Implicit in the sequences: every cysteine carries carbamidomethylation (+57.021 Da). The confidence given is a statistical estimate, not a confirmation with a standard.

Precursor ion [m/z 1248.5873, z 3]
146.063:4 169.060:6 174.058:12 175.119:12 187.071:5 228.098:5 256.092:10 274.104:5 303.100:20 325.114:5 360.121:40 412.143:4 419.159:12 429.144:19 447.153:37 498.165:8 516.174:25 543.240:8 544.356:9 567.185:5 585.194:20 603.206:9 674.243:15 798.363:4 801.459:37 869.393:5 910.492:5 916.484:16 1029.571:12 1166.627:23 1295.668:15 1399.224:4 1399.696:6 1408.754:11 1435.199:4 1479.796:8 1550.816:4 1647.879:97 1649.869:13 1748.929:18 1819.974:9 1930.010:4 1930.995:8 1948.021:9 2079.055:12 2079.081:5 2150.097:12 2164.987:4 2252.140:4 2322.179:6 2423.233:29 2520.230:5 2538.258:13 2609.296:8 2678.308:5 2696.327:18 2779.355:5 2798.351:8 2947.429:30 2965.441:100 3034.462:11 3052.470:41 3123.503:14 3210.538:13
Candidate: (ac)-MEGSSSASPATSADTATAMQATPAALEHLDQEQIKR (prob. 0.99)
Mods: acetylation on the N-terminus; Elemental formula: C153H251N45O60S2; Theoretical neutral mass: 3742.7414 Da; Share of listed intensity explained: 87%; Bond coverage: 28 of 35; Organism: Cricetulus griseus
Peak assignments: 2965.441: y28+, 1647.879: y14+, 3052.470: y29+, 360.121: b3+, 801.459: y6+, 447.153: b4+, 2947.429: y28-H2O+, 2423.233: y22+, 516.174: b5-H2O+, 1166.627: y9+, 303.100: b2+, 429.144: b4-H2O+, 2696.327: y25+, 1748.929: y15+, 916.484: y7+, 674.243: b7-H2O+, 1295.668: y10+, 3210.538: y31+, 2538.258: y23+, 174.058: b1+, 2150.097: y19+, 419.159: a4+, 175.119: y1+, 1029.571: y8+, 2079.055: y18+, 1408.754: y11+, 3034.462: y29-H2O+, 256.092: internal EGS-H2O, 603.206: b6-H2O+, 544.356: y4+, 1819.974: y16+, 1948.021: y17+, 1479.796: y12+, 2609.296: y24+, 1930.995: y17-NH3+, 543.240: internal PATSAD, 169.060: internal EG-H2O, 2322.179: y21+, 274.104: internal EGS, 2678.308: y25-H2O+, 910.492: y16++, 2520.230: y23-H2O+, 2779.355: y26-H2O+, 187.071: internal EG, 146.063: a1+, 1930.010: y17-H2O+, 1550.816: y13+

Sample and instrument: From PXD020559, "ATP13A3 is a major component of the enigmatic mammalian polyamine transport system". The sample was prepared from Cricetulus griseus. Conditions of this sample: strain: CHO cells; material: cells; extract: membrane fraction. enzyme=trypsin. Spectrometer: Q Exactive HF. Where isotope peaks gave a fragment's charge, it was converted to its singly charged m/z.